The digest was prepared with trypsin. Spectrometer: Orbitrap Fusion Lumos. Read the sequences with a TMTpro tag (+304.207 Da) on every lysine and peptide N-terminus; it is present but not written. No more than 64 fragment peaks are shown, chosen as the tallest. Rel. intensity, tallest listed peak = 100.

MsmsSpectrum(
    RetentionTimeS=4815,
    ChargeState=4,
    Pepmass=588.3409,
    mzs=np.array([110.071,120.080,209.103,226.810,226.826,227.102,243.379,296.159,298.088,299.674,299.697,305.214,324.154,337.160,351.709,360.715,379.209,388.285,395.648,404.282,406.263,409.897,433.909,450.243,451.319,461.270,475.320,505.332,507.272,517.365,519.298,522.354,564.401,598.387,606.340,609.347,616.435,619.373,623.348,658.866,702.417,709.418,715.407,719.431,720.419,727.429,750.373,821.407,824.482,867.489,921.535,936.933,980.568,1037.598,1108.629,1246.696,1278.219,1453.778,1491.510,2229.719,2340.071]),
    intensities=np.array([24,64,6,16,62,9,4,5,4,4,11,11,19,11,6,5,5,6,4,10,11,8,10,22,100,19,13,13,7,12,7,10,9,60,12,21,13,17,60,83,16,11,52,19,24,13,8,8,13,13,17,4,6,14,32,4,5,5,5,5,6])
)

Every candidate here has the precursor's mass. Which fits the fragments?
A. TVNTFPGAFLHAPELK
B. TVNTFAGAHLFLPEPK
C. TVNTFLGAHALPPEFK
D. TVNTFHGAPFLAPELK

TVNTFLGAHALPPEFK, choice C. Matched b and y fragment ions: 7 for A, 7 for B, 18 for C and 7 for D.

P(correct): 0.99
Ions assigned: 110.07 (immonium H), 120.08 (immonium F), 209.10 (internal-AH), 227.10 (internal-PE), 299.70 (y2^2), 305.21 (tag ion), 324.15 (internal-PPE), 337.16 (internal-GAHA), 379.21 (internal-LGAH), 406.26 (b1), 451.32 (y1), 461.27 (y5^2), 505.33 (b2), 598.39 (y2), 619.37 (b3), 623.35 (b9^2), 658.87 (b10^2), 709.42 (y3-H2O), 715.41 (b11^2), 720.42 (b4), 727.43 (y3), 824.48 (y4), 867.49 (b5), 921.54 (y5), 980.57 (b6), 1037.60 (b7), 1108.63 (b8)